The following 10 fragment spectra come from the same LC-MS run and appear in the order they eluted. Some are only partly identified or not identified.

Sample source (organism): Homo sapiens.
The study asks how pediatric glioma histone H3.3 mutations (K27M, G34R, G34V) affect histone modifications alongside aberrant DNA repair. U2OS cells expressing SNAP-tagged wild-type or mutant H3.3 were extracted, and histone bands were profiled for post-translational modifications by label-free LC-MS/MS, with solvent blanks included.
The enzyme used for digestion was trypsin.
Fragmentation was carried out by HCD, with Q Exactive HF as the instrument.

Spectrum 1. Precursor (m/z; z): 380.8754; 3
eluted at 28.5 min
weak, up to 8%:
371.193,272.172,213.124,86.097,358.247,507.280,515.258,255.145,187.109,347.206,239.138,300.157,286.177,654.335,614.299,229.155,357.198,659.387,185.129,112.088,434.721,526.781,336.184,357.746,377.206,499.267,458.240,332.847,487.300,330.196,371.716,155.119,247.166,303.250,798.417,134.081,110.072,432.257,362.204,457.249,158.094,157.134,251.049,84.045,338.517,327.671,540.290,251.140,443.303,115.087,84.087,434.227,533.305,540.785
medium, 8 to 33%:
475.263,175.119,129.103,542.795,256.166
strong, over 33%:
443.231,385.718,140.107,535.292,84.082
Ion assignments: 175.119 = y1, 272.172 = y2, 515.258 = y4, 336.184 = y5++, 385.718 = y6++, 443.231 = y7++, 535.292 = y8++, 357.198 = y8+++, 256.166 = b2, 371.193 = b3, 158.094 = y1-NH3, 255.145 = y2-NH3, 654.335 = y5-NH3, 327.671 = y5-NH3++, 377.206 = y6-NH3++, 434.227 = y7-H2O++, 434.721 = y7-NH3++, 526.781 = y8-NH3++, 239.138 = b2-NH3, 300.157 = int(K(prop)D), 499.267 = int(VREN), 84.045 = immonium E-H2O, 112.088 = immonium R-NH3
Peptide call: AK(prop)DVRENPR (90%)
Calculated mass: 1139.6047 Da
Precursor mass error: -0.3 ppm

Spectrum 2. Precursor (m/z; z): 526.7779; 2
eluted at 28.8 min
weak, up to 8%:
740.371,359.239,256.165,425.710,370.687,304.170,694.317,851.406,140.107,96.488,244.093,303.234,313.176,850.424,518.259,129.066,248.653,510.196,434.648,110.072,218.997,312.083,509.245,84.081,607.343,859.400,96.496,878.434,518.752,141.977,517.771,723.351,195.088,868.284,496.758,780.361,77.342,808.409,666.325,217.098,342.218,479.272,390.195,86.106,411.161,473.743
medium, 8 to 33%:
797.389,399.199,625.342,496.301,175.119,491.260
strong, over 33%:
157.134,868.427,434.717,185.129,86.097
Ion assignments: 175.119 = y1, 359.239 = y2, 496.301 = y3, 625.342 = y4, 313.176 = y4++, 740.371 = y5, 370.687 = y5++, 797.389 = y6, 399.199 = y6++, 868.427 = y7, 434.717 = y7++, 491.260 = y8++, 185.129 = b2, 256.165 = b3, 694.317 = b7, 878.434 = b8, 342.218 = y2-NH3, 479.272 = y3-NH3, 304.170 = y4-H2O++, 723.351 = y5-NH3, 780.361 = y6-NH3, 390.195 = y6-H2O++, 850.424 = y7-H2O, 851.406 = y7-NH3, 425.710 = y7-H2O++, 157.134 = a2, 666.325 = a7, 517.771 = prec-H2O++, 518.259 = prec-NH3++, 129.066 = int(AG), 244.093 = int(AGD), 86.097 = immonium L/I, 110.072 = immonium H
Peptide call: AIAGDEHK(prop)R (90%)
Calculated mass: 1051.5411 Da
Precursor mass error: +0.2 ppm

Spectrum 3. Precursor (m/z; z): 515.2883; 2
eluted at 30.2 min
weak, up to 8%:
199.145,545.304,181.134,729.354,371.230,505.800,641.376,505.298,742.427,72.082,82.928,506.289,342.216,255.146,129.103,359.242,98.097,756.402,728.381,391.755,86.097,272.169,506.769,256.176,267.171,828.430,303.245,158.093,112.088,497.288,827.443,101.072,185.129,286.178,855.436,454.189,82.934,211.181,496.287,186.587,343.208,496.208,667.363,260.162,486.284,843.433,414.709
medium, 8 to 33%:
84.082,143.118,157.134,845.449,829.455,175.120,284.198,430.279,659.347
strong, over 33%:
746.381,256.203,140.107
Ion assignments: 175.120 = y1, 359.242 = y2, 430.279 = y3, 545.304 = y4, 659.347 = y5, 746.381 = y6, 845.449 = y7, 284.198 = b2, 371.230 = b3, 158.093 = y1-NH3, 342.216 = y2-NH3, 729.354 = y6-NH3, 827.443 = y7-H2O, 828.430 = y7-NH3, 267.171 = b2-NH3, 157.134 = a1, 256.203 = a2, 506.289 = prec-H2O++, 72.082 = immonium V, 112.088 = immonium R-NH3
Peptide call: K(prop)VSNDAK(prop)R (55%); or (prop)-KVSNDAK(prop)R (35%)
The fragments leave the site open.

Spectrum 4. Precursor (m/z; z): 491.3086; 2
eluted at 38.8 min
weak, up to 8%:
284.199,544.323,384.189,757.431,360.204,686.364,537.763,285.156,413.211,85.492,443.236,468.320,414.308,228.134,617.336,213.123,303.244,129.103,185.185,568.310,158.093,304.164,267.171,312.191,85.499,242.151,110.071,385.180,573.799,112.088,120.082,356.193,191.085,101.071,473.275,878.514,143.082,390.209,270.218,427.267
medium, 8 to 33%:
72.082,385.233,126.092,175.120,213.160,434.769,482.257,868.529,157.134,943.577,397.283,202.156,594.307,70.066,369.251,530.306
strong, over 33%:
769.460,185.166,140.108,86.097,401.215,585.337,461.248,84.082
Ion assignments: 175.120 = y1, 304.164 = y2, 401.215 = y3, 585.337 = y4, 769.460 = y5, 385.233 = y5++, 868.529 = y6, 434.769 = y6++, 213.160 = b2, 397.283 = b3, 158.093 = y1-NH3, 384.189 = y3-NH3, 568.310 = y4-NH3, 185.166 = a2, 284.199 = int(VK(prop)), 369.251 = int(K(prop)K(prop)), 468.320 = int(VK(prop)K(prop)), 70.066 = immonium P, 72.082 = immonium V, 86.097 = immonium L/I, 112.088 = immonium R-NH3
Peptide call: LVK(prop)K(prop)PER (90%)
Calculated mass: 980.6019 Da
Precursor mass error: +0.8 ppm

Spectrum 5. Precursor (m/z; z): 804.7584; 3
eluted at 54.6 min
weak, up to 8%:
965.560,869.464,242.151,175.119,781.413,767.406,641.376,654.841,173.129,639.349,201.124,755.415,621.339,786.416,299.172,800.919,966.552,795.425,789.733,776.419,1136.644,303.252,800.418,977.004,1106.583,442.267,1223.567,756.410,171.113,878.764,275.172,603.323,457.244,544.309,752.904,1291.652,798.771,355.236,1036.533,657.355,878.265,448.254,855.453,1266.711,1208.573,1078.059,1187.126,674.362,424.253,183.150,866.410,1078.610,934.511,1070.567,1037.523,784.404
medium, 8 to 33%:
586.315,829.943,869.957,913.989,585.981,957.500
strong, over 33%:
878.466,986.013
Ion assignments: 175.119 = y1, 654.841 = y11++, 752.904 = y13++, 781.413 = y14++, 829.943 = y15++, 878.466 = y16++, 913.989 = y17++, 957.500 = y18++, 986.013 = y19++, 1106.583 = y21++, 201.124 = b2, 442.267 = b4, 586.315 = b6, 657.355 = b7, 1291.652 = y11-NH3, 869.464 = y16-H2O++, 869.957 = y16-NH3++, 977.004 = y19-H2O++, 424.253 = b4-H2O, 639.349 = b7-H2O, 173.129 = a2, 171.113 = int(LG), 242.151 = int(GK(prop)), 299.172 = int(GK(prop)G), 355.236 = int(LGK(prop)), 448.254 = int(PPGPV)
Peptide call: SLGK(prop)GSAPPGPVPEGSIRIYSMR (90%)
Calculated mass: 2411.2631 Da
Precursor mass error: -4.0 ppm

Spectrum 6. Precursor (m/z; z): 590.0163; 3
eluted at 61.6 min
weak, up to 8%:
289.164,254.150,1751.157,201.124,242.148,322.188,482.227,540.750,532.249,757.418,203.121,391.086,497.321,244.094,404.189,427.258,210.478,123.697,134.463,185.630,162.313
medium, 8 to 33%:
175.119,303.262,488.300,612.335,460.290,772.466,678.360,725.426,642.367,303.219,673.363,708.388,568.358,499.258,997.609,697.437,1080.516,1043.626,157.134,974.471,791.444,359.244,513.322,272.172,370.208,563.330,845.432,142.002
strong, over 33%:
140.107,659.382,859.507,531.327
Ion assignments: 175.119 = y1, 359.244 = y3, 460.290 = y4, 531.327 = y5, 659.382 = y6, 772.466 = y7, 859.507 = y8, 1043.626 = y9, 370.208 = b3, 499.258 = b4, 612.335 = b5, 725.426 = b6, 513.322 = y5-H2O, 642.367 = y6-NH3, 482.227 = b4-NH3, 708.388 = b6-NH3, 201.124 = int(SL), 427.258 = int(K(prop)EL)
Peptide call: ANK(prop)ELLK(prop)SLQATALR (85%); or another sequence or form (15%)
Calculated mass: 1767.0254 Da
Precursor mass error: +0.9 ppm

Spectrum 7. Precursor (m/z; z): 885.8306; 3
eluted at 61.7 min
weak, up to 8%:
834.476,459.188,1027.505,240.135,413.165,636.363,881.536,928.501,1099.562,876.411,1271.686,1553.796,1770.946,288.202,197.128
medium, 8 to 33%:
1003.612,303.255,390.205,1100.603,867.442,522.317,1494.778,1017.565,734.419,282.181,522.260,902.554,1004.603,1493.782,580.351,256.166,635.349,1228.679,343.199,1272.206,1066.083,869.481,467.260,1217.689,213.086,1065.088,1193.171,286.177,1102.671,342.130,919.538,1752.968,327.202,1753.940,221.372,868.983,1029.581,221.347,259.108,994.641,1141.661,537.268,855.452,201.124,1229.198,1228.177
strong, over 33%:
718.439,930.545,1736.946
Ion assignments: 288.202 = y2, 522.317 = y4, 718.439 = y6, 902.554 = y7, 1003.612 = y8, 1102.671 = y9, 1217.689 = y10, 1736.946 = y14, 868.983 = y14++, 1029.581 = y17++, 1065.088 = y18++, 1100.603 = y19++, 1228.177 = y21++, 1271.686 = y22++, 201.124 = b2, 919.538 = b9, 1553.796 = b14, 1753.940 = b16, 928.501 = y15-H2O++, 580.351 = b6-H2O, 256.166 = int(AAL), 327.202 = int(AK(prop)A), 343.199 = int(SAK(prop)), 869.481 = y14++ iso1, 1228.679 = y21++ iso1
Peptide call: ISAK(prop)AALAHPFFQDVTK(prop)PVPHLR (90%)
Calculated mass: 2654.4697 Da
Precursor mass error: +0.1 ppm

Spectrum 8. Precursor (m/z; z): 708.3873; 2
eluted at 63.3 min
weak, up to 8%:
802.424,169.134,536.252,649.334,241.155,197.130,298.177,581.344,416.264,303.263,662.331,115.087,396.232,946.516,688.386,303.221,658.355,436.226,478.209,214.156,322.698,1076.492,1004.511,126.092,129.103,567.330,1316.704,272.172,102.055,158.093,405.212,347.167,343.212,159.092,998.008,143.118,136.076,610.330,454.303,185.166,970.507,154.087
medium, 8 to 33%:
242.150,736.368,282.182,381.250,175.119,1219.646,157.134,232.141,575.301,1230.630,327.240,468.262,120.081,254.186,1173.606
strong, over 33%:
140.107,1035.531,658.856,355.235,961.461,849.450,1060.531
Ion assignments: 175.119 = y1, 405.212 = y3, 536.252 = y4, 649.334 = y5, 736.368 = y6, 849.450 = y7, 1035.531 = y8, 1219.646 = y9, 610.330 = y9++, 1316.704 = y10, 658.856 = y10++, 197.130 = b2, 381.250 = b3, 567.330 = b4, 158.093 = y1-NH3, 169.134 = a2, 468.262 = int(PK(prop)W), 581.344 = int(PK(prop)WI), 102.055 = immonium E, 159.092 = immonium W
Peptide call: VPK(prop)WISIMTER (90%)
Calculated mass: 1414.7643 Da
Precursor mass error: -3.0 ppm

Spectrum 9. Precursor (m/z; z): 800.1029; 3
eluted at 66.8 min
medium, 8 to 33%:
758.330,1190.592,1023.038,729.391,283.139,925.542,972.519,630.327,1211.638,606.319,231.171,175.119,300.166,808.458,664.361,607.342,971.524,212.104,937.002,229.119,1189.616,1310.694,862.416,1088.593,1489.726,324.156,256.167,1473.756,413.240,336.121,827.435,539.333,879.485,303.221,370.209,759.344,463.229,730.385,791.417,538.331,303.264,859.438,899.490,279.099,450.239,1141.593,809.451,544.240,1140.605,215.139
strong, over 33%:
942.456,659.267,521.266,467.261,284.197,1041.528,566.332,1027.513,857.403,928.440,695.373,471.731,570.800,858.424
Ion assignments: 231.171 = y2, 925.542 = y8, 1088.593 = y9, 284.197 = b2, 607.342 = b5, 664.361 = b6, 827.435 = b7, 942.456 = b8, 471.731 = b8++, 1041.528 = b9, 521.266 = b9++, 1140.605 = b10, 570.800 = b10++, 1211.638 = b11, 606.319 = b11++, 1310.694 = b12, 1473.756 = b13, 1141.593 = y20-NH3++, 283.139 = int(PNA), 324.156 = int(PPE), 336.121 = int(GYD), 370.209 = int(NAK(prop)), 413.240 = int(K(prop)VE), 467.261 = int(PNAK(prop)), 544.240 = int(PPEGY), 566.332 = int(PNAK(prop)V), 659.267 = int(PPEGYD), 695.373 = int(PNAK(prop)VE)
Peptide call: VK(prop)PPEGYDVVAVYPNAK(prop)VELV (70%); or another sequence or form (30%)

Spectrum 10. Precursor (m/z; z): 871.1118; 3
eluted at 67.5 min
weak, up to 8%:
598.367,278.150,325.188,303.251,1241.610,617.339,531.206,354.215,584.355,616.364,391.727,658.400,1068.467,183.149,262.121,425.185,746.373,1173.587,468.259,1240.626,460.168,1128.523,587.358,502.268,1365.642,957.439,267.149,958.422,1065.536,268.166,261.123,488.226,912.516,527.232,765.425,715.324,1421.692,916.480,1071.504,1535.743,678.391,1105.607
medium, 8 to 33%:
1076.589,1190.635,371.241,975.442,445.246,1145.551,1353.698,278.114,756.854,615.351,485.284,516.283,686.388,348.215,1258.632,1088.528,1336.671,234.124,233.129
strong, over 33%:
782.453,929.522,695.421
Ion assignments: 371.241 = y3, 485.284 = y4, 598.367 = y5, 695.421 = y6, 348.215 = y6++, 782.453 = y7, 391.727 = y7++, 929.522 = y8, 1076.589 = y9, 1190.635 = y10, 1353.698 = y11, 268.166 = b3, 615.351 = b5, 686.388 = b6, 916.480 = b8, 1145.551 = b10, 1258.632 = b11, 1421.692 = b12, 1535.743 = b13, 354.215 = y3-NH3, 468.259 = y4-NH3, 678.391 = y6-NH3, 765.425 = y7-NH3, 1336.671 = y11-NH3, 1128.523 = b10-NH3, 1240.626 = b11-H2O, 1241.610 = b11-NH3, 587.358 = a5, 233.129 = int(PY-CO), 234.124 = int(NF-CO), 261.123 = int(PY), 262.121 = int(NF), 278.114 = int(YN), 325.188 = int(PLN), 425.185 = int(YNF), 445.246 = int(PYK(prop)), 460.168 = int(TEND), 516.283 = int(PYK(prop)A), 746.373 = int(PYK(prop)ATE)
Peptide call: GLPYK(prop)ATENDIYNFFSPLNPVR (90%)
Calculated mass: 2610.3118 Da
Precursor mass error: +0.7 ppm